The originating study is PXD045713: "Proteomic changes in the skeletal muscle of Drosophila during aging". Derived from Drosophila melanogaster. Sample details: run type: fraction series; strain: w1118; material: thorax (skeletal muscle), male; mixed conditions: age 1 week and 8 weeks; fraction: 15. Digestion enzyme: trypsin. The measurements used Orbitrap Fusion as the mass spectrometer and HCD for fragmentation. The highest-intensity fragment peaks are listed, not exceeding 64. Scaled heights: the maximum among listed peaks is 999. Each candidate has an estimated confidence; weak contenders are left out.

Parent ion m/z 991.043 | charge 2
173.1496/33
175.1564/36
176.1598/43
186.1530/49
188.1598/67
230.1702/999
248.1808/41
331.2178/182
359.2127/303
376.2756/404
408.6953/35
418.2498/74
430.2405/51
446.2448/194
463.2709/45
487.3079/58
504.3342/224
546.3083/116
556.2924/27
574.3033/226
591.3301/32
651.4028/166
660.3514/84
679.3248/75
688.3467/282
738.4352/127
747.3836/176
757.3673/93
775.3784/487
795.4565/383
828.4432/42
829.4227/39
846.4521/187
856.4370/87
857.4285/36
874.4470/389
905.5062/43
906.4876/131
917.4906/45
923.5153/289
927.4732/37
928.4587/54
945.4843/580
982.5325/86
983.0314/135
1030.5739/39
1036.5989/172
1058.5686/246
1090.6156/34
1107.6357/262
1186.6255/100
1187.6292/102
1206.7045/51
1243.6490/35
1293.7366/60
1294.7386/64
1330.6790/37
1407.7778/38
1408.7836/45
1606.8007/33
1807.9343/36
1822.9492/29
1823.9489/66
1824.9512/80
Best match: (tmt)-ESQNSVAIQGSFQK(tmt) [0.99]
Mods: a TMT 6/10/11-plex tag on the N-terminus and a TMT 6/10/11-plex tag on K14; Elemental formula: C80[13C]8H143N21[15N]2O28; Calculated mass: 1980.0682 Da; Observed mass: 1980.071 Da; Residues whose order the peaks leave open: none
Ion assignments:
ion	m/z
tag ion	230.1702
a1	331.2178
b1	359.2127
y1	376.2756
a2	418.2498
b2	446.2448
y2-NH3	487.3079
y2	504.3342
a3	546.3083
b3-H2O	556.2924
b3	574.3033
y3	651.4028
a4	660.3514
b4	688.3467
y4	738.4352
a5	747.3836
b5-H2O	757.3673
b5	775.3784
y5	795.4565
a6	846.4521
b6-H2O	856.4370
b6-NH3	857.4285
b6	874.4470
y6-H2O	905.5062
y6-NH3	906.4876
a7	917.4906
y6	923.5153
b7-H2O	927.4732
b7-NH3	928.4587
b7	945.4843
p-NH3++	982.5325
p-NH3++ 13C	983.0314
a8	1030.5739
y7	1036.5989
b8	1058.5686
y8-NH3	1090.6156
y8	1107.6357
b9	1186.6255
b9 13C	1187.6292
y9	1206.7045
b10	1243.6490
y10	1293.7366
y10 13C	1294.7386
b11	1330.6790
y11	1407.7778
y11 13C	1408.7836